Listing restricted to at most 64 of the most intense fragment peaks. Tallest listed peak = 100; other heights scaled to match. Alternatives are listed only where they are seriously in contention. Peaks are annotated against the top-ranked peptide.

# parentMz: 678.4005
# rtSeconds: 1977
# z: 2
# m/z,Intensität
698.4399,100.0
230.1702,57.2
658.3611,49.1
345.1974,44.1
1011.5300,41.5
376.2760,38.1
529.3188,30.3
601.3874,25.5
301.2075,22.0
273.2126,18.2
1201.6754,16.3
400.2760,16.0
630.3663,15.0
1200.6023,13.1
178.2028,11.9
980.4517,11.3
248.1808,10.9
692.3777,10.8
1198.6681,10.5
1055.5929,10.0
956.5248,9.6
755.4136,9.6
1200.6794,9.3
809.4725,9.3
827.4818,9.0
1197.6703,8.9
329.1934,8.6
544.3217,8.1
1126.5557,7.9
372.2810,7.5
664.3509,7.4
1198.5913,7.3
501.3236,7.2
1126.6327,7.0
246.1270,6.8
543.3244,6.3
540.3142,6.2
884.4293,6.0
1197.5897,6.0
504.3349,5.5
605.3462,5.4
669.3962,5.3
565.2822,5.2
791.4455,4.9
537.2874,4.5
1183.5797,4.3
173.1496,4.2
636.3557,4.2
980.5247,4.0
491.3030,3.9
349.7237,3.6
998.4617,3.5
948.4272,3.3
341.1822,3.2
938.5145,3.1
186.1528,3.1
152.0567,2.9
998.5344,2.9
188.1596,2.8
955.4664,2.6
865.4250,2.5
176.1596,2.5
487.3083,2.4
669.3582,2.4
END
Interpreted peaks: 376.2760 -> y1 +K[TMT6plex], 504.3349 -> y2 +Q, 601.3874 -> y3 +P, 698.4399 -> y4 +P, 349.7237 -> y4++, 827.4818 -> y5 +E, 956.5248 -> y6 +E, 1055.5929 -> y7 +V, 301.2075 -> b1 +[TMT6plex]-A, 400.2760 -> b2 +V, 529.3188 -> b3 +E, 658.3611 -> b4 +E, 755.4136 -> b5 +P, 980.5247 -> b7 +PQ, 487.3083 -> y2-NH3, 809.4725 -> y5-H2O, 938.5145 -> y6-H2O, 273.2126 -> a1, 372.2810 -> a2, 501.3236 -> a3, 630.3663 -> a4, 669.3962 -> precursor-H2O++, 230.1702 -> whole tag
Suggested sequence: [TMT6plex]-AVEEPPQK[TMT6plex]
Probability correct: 0.99
Calculated mass: 1354.7862 Da
Matched intensity: 58%

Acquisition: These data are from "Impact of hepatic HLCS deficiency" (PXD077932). Organism of origin: Mus musculus. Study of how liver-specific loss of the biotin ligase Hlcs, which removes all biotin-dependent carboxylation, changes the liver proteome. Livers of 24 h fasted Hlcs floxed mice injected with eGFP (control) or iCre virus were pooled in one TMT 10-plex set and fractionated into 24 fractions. Experimental condition: run type: fraction series; material: liver; genotype: Hlcs floxed; time: 24 h fasted; tmt mix: eGFP-injected control and iCre-injected Hlcs liver knockout; fraction: 19. Proteins were proteolysed with trypsin. Instrument = Orbitrap Fusion Lumos; fragmentation = HCD.